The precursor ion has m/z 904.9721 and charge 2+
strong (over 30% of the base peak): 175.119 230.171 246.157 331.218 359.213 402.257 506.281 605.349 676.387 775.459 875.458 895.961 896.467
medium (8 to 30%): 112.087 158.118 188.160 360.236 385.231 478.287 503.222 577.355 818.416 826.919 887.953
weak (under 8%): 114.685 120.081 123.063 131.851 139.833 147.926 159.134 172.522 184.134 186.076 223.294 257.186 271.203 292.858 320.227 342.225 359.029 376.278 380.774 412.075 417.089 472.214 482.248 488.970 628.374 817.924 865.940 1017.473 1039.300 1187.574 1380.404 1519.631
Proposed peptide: [+229.1629]-EFVAVTGTEEDRAR (confidence 0.99)
Mods: a TMT 6/10/11-plex tag on the N-terminus
Chemical formula: C74[13C]4H126N21[15N]O27
Monoisotopic mass: 1807.9267 Da
Mass error: +1.6 ppm
Explained intensity: 74%
Bonds covered: 8 of 13
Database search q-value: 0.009
Source protein: NSFL1 cofactor p47 (Nsfl1c, Q9CZ44)
Residues the ladder does not order: T6-D11
Peaks accounted for: {"112.087": "immonium R-NH3", "120.081": "immonium F", "175.119": "y(1)+", "230.171": "tag ion", "246.157": "y(2)+", "331.218": "a(1)+", "359.213": "b(1)+", "385.231": "y(3)-NH3+", "402.257": "y(3)+", "472.214": "internal EDRA", "478.287": "a(2)+", "506.281": "b(2)+", "577.355": "a(3)+", "605.349": "b(3)+", "676.387": "b(4)+", "775.459": "b(5)+", "817.924": "b(13)++", "895.961": "precursor-H2O++", "896.467": "precursor-NH3++", "1187.574": "y(11)-NH3+"}

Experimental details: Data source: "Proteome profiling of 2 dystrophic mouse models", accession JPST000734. The sample was prepared from Mus musculus. Sample conditions: strain: C57BL/6 background; material: tibialis anterior muscle; health: mixed: healthy and Duchenne muscular dystrophy models; time: 80 weeks of age; multiplexed genotypes: wild type, mdx, mdx52 (3 mice each); fraction: IEF fraction 37. The proteins underwent trypsin digestion. Instrument: Q Exactive; fragmentation: HCD.